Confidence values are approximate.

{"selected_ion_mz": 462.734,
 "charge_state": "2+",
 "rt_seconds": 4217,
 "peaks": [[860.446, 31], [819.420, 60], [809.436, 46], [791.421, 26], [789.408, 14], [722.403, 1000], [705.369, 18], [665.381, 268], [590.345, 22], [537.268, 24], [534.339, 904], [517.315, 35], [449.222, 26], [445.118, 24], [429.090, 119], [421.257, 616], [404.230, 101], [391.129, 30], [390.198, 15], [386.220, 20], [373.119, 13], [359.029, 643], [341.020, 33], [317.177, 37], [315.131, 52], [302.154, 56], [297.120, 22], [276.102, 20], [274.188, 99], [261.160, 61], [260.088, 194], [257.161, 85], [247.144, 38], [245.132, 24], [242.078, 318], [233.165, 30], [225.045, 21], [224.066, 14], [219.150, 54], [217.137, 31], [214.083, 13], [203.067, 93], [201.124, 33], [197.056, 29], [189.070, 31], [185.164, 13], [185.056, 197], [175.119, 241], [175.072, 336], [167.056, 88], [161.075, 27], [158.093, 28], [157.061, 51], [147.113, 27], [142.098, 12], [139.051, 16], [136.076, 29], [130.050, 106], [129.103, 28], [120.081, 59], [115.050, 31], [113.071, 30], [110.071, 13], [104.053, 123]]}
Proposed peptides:
* DSGMIFVR (confidence 99%)
Mods: none
Molecular formula: C40H65N11O12S
Theoretical neutral mass: 923.4535 Da
Explained intensity: 76%
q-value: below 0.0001
Order taken from the database: none
Identified fragments: 104.05 -> M immonium, 120.08 -> F immonium, 158.09 -> y1-NH3+, 161.08 -> GM-CO internal, 175.07 -> a2+, 175.12 -> y1+, 185.06 -> b2-H2O+, 189.07 -> GM internal, 203.07 -> b2+, 217.14 -> MI-CO internal, 219.15 -> FV-CO internal, 233.17 -> IF-CO internal, 242.08 -> b3-H2O+, 245.13 -> MI internal, 247.14 -> FV internal, 257.16 -> y2-NH3+, 260.09 -> b3+, 261.16 -> IF internal, 274.19 -> y2+, 276.10 -> SGM internal, 302.15 -> GMI internal, 373.12 -> b4-H2O+, 391.13 -> b4+, 404.23 -> y3-NH3+, 421.26 -> y3+, 449.22 -> GMIF internal, 517.32 -> y4-NH3+, 534.34 -> y4+, 665.38 -> y5+, 722.40 -> y6+, 791.42 -> y7-H2O+, 809.44 -> y7+

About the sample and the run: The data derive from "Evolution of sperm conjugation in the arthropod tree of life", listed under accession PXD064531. Experimental condition: organism: Cuerna striata; material: spermatostyles (pooled from several males); extract: SDS-PAGE gel slice, in-gel tryptic digest; fraction: gel slice 2. Digested with trypsin. Acquisition instrument: Orbitrap Fusion Lumos.